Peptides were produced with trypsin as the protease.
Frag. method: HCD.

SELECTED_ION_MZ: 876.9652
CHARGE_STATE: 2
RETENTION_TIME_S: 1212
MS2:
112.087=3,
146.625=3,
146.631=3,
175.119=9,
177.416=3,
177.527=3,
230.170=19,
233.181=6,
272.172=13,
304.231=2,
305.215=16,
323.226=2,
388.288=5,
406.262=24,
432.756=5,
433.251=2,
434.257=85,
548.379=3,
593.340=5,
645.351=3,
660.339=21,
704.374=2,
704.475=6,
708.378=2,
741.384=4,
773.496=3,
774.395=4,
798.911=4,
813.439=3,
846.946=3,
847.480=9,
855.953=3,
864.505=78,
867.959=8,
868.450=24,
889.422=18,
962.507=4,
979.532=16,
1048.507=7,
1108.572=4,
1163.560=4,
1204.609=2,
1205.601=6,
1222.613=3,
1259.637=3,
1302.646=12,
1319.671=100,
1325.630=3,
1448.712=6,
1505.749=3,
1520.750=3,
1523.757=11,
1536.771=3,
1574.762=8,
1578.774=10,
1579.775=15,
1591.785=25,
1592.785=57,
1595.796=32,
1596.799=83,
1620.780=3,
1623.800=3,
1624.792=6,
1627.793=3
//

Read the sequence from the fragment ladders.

The precursor at m/z 876.9652 with charge 2+ has a neutral mass of 1751.916 Da.

y ladder (C-terminus first), start = water + proton (19.018):
y1 175.119: +156.101 = R
y2 272.172: +97.053 = P
y3 704.475: +432.303 = K(+304.21)
y4 864.505: +160.030 = C(+57.02)
y5 979.532: +115.027 = D
y6 1108.572: +129.040 = E
y7 1222.613: +114.041 = N
y8 1319.671: +97.058 = P
Intact peptide (MH+) less the final y ion: 433.25 = E with the terminal +304.21

b series, N-terminal end first, starting from the mass of a proton (1.007):
b1 434.257: +433.250 = E with the terminal +304.21
b3 645.351: +211.094 = a gap that could be N + P
b4 774.395: +129.044 = E
b5 889.422: +115.027 = D

The peptide that matches is (+304.21)-EPNEDC(+57.02)K(+304.21)PR, with a calculated mass of 1751.912 Da.

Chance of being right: 0.99
Fragment matches: 175.119 y1 +R | 272.172 y2 +P | 704.475 y3 +K(+304.21) | 864.505 y4 +C(+57.02) | 432.756 y4++ | 979.532 y5 +D | 1108.572 y6 +E | 1222.613 y7 +N | 1319.671 y8 +P | 660.339 y8++ | 434.257 b1 +(+304.21)-E | 645.351 b3 +PN | 774.395 b4 +E | 889.422 b5 +D | 741.384 b7++ +C(+57.02)K(+304.21) | 847.480 y4-NH3 | 962.507 y5-NH3 | 1204.609 y7-H2O | 1205.601 y7-NH3 | 1302.646 y8-NH3 | 406.262 a1 | 867.959 parent-H2O++ | 868.450 parent-NH3++ | 593.340 int C(+57.02)K(+304.21) | 1048.507 int PNEDC(+57.02)K(+304.21) | 112.087 imm. R-NH3 | 305.215 intact tag